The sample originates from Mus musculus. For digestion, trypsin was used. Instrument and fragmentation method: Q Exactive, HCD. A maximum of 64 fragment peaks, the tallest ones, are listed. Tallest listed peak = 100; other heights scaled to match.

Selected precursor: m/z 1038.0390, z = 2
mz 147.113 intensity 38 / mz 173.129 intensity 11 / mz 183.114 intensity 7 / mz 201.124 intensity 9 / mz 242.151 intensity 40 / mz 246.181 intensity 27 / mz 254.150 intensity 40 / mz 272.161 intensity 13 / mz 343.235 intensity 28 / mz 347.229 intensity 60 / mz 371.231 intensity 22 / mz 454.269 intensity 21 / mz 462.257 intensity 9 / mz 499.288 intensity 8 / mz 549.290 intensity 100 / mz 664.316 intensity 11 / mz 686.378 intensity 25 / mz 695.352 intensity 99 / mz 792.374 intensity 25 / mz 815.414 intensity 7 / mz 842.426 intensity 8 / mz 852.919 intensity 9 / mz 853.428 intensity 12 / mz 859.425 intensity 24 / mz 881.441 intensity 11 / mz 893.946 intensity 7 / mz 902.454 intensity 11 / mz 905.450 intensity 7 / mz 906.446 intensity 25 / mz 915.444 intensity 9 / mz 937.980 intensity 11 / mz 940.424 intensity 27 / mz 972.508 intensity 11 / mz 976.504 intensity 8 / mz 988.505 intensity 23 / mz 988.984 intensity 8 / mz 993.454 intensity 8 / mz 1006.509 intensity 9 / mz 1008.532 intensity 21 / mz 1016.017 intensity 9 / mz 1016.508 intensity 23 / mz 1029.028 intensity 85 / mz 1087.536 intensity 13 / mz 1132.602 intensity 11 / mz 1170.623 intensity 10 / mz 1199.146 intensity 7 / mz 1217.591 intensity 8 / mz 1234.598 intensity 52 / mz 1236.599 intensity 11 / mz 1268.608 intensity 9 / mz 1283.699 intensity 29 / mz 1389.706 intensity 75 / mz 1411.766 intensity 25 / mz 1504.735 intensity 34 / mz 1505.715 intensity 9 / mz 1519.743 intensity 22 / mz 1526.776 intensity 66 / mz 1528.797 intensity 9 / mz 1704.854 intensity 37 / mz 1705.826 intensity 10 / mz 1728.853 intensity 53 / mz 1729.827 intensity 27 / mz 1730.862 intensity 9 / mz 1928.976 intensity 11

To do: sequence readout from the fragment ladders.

Given a precursor m/z of 1038.0390 and a charge of 2+, the neutral mass equals 2074.063 Da.

y ions: C-terminus first, starting mass water plus a proton (19.018):
y1 147.113: +128.095 = K
y2 246.181: +99.068 = V
y3 347.229: +101.048 = T
y4 462.257: +115.028 = D
y5 549.290: +87.033 = S
y6 664.316: +115.026 = D
y7 792.374: +128.058 = Q
y8 905.450: +113.076 = L/I
y9 976.504: +71.054 = A
y10 1132.602: +156.098 = R
y 1389.706: +257.104 = perhaps A + W, or E + Q (order unknown)
y 1504.735: +115.029 = D
y 1704.854: +200.119 = perhaps L/I + S, or T + V (order unknown)
What is left from the last y ion to MH+: 370.22 = a gap of unknown composition

b series (read from the N-terminus; start 1.007, a proton):
b2 201.124: +200.117 = perhaps L/I + S, or T + V (order unknown)
b3 272.161: +71.037 = A
b4 371.231: +99.070 = V
b 686.378: +315.147 = a gap of unknown composition
b 1170.623: +484.245 = a gap of unknown composition
b 1283.699: +113.076 = L/I
b 1411.766: +128.067 = Q
b 1526.776: +115.010 = D
b 1728.853: +202.077 = perhaps A + M, or D + S, or T + T (order unknown)
b 1928.976: +200.123 = perhaps L/I + S, or T + V (order unknown)
Last b ion to whole peptide (MH+, less water): 128.08 = K

Result: [200.117]AV[200.119]D[257.104]RALQDSDTVK, incomplete where a mass is shown. Each L may be isoleucine.

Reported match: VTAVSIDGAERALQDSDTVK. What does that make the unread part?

200.117: VT, 200.116 by calculation
200.119: SI, 200.116 by calculation
257.104: GAE, 257.101 by calculation
Its calculated mass is 2074.054 Da, and the precursor gives 2074.063.

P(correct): 99%
Assignments:
| m/z | ion |
|---|---|
| 147.113 | y1+ |
| 173.129 | a2+ |
| 183.114 | b2-H2O+ |
| 201.124 | b2+ |
| 242.151 | LQ internal |
| 246.181 | y2+ |
| 254.150 | b3-H2O+ |
| 272.161 | b3+ |
| 343.235 | a4+ |
| 347.229 | y3+ |
| 371.231 | b4+ |
| 462.257 | y4+ |
| 549.290 | y5+ |
| 664.316 | y6+ |
| 686.378 | b7+ |
| 695.352 | y13++ |
| 792.374 | y7+ |
| 852.919 | y16++ |
| 853.428 | y16++ isotope |
| 893.946 | y17-NH3++ |
| 902.454 | y17++ |
| 905.450 | y8+ |
| 906.446 | b18-H2O++ |
| 915.444 | b18++ |
| 937.980 | y18++ |
| 976.504 | y9+ |
| 988.505 | y19++ |
| 1029.028 | parent-H2O++ |
| 1132.602 | y10+ |
| 1170.623 | b12+ |
| 1283.699 | b13+ |
| 1389.706 | y13+ |
| 1411.766 | b14+ |
| 1504.735 | y14+ |
| 1526.776 | b15+ |
| 1704.854 | y16+ |
| 1728.853 | b17+ |
| 1928.976 | b19+ |